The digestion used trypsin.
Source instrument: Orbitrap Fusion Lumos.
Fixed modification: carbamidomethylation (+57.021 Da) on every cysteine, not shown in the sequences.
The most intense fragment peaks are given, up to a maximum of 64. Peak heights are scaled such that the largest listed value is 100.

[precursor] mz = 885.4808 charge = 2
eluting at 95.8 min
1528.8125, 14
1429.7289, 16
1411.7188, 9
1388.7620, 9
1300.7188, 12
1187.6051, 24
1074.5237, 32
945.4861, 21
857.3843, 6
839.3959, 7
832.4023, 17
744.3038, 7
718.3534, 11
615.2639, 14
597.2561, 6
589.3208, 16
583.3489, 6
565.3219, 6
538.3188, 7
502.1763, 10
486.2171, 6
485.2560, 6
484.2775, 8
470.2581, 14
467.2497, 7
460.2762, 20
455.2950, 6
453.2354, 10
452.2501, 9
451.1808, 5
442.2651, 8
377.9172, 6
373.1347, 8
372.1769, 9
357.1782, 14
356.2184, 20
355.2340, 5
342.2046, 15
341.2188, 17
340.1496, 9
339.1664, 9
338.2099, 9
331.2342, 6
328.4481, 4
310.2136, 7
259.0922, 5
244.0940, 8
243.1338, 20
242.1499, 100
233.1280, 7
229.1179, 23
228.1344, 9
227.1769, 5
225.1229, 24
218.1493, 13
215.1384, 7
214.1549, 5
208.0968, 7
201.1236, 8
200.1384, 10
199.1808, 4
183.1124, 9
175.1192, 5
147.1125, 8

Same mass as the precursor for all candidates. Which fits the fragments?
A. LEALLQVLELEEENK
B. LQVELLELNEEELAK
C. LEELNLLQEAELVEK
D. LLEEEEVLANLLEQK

B, which is LQVELLELNEEELAK. Counting the matched b and y ions gives 2 for A, 17 for B, 5 for C and 4 for D.

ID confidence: 99%
Fragment ions: 147.1125 [y1+] | 218.1493 [y2+] | 331.2342 [y3+] | 460.2762 [y4+] | 589.3208 [y5+] | 718.3534 [y6+] | 832.4023 [y7+] | 945.4861 [y8+] | 1074.5237 [y9+] | 1187.6051 [y10+] | 1300.7188 [y11+] | 1429.7289 [y12+] | 1528.8125 [y13+] | 242.1499 [b2+] | 341.2188 [b3+] | 470.2581 [b4+] | 583.3489 [b5+] | 200.1384 [y2-H2O+] | 201.1236 [y2-NH3+] | 442.2651 [y4-H2O+] | 1411.7188 [y12-H2O+] | 225.1229 [b2-NH3+] | 452.2501 [b4-H2O+] | 453.2354 [b4-NH3+] | 214.1549 [a2+] | 199.1808 [int LL-CO] | 215.1384 [int EL-CO] | 227.1769 [int LL] | 228.1344 [int QV] | 229.1179 [int VE] | 243.1338 [int EL] | 244.0940 [int NE] | 259.0922 [int EE] | 339.1664 [int QVE-H2O] | 342.2046 [int VEL] | 356.2184 [int ELL] | 357.1782 [int QVE] | 372.1769 [int EEL] | 373.1347 [int NEE] | 485.2560 [int ELLE] | 486.2171 [int ELNE] | 502.1763 [int NEEE]